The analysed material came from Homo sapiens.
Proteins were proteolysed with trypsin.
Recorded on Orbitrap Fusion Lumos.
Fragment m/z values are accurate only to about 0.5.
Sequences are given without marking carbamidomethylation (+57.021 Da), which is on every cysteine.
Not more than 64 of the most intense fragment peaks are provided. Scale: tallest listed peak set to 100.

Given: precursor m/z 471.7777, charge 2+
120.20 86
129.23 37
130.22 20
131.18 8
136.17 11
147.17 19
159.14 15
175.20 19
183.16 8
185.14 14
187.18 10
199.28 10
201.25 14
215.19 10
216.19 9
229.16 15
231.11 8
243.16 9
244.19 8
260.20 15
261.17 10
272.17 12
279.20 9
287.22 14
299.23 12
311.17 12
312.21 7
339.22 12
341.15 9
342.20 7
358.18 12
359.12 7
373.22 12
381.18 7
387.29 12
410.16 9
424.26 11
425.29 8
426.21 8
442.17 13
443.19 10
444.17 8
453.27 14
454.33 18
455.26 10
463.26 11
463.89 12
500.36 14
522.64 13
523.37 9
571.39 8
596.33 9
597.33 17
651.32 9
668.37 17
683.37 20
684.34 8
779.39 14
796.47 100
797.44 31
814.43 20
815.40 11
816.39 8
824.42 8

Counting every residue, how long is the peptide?
Peptide length = 7 residues.

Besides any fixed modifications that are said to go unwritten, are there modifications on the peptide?
No modification to report.

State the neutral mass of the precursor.
It is 941.541 Da, since (m/z − 1.00728) × 2 gives that value.

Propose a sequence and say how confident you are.
KMFYLLK, 0.90

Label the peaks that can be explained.
796.47 b6+, 120.20 F immonium, 129.23 y1-H2O+, 797.44 b6+ iso1, 683.37 b5+ or y5+, 814.43 y6+, 147.17 y1+, 260.20 y2+ or b2+, 779.39 b6-NH3+, 373.22 y3+, 815.40 y6+ iso1, 136.17 Y immonium, 243.16 b2-NH3+ or y2-NH3+

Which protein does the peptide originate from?
Golgi-resident adenosine 3',5'-bisphosphate 3'-phosphatase (BPNT2, Q9NX62), residues 116 to 122.

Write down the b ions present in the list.
b6.

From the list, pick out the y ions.
y1, y3 and y6.